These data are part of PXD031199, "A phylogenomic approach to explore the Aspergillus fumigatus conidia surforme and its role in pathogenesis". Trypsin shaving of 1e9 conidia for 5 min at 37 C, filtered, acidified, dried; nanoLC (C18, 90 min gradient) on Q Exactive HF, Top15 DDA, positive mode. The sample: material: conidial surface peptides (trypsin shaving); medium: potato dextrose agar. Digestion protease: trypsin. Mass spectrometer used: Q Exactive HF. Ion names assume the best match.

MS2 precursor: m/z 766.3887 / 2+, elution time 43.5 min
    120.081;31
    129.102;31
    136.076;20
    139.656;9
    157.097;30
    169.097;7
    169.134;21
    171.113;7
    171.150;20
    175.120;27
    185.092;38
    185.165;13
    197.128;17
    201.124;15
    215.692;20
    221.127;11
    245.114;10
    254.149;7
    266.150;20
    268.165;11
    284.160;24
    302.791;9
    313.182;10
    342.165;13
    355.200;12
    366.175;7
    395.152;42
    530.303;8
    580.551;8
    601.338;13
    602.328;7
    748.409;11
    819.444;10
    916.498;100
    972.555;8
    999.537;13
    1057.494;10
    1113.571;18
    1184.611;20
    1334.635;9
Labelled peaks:
y1 +R: 175.12
y4 +NQL: 530.30
y5 +A: 601.34
y6 +F: 748.41
y7 +A: 819.44
y8 +P: 916.50
b2 +SP: 185.09
b3 +V: 284.16
b4 +A: 355.20
y9-CH4SO: 999.54
y10-CH4SO: 1113.57
y11-CH4SO: 1184.61
b3-H2O: 266.15
a2: 157.10
internal-PA: 169.10
internal-PV-CO: 169.13
internal-VA: 171.11
internal-PV: 197.13
internal-PVA: 268.17
F immonium: 120.08
Top hit: SPVANM(ox)PAFANQLR
Chance of being right: 99%
Mods: oxidation on M6
Molecular formula: C66H106N20O20S
Precursor error: +1.0 ppm
Explained intensity: 61%
Order not shown by the fragments: S1-P2, N5-M6, N11-L13